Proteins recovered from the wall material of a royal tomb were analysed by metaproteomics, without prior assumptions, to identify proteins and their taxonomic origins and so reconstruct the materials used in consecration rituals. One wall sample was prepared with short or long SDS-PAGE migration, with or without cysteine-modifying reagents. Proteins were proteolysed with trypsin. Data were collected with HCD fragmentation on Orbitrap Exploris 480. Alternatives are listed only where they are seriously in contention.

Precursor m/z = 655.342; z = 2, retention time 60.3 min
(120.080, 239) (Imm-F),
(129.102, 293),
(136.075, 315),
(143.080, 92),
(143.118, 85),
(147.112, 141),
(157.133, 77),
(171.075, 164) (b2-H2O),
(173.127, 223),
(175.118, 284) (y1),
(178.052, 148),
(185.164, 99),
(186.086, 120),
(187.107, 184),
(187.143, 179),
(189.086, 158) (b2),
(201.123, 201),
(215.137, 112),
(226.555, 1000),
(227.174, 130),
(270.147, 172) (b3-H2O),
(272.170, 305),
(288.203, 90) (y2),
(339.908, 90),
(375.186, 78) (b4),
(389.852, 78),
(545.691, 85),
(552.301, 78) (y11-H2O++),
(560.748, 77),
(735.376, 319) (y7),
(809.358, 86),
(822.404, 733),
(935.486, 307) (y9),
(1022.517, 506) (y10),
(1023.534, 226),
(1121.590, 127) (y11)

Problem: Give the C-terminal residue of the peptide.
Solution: R = arginine.

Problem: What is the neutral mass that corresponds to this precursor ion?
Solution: (m/z − 1.00728) × 2 = 1308.669 Da.

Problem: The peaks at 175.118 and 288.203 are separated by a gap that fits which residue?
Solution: A difference of 113.085 is observed; it matches leucine or isoleucine (L/I), residue mass 113.084.

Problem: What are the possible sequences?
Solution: STVSSLGADGFIR
Conf.: 95%

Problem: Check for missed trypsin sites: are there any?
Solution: None were missed.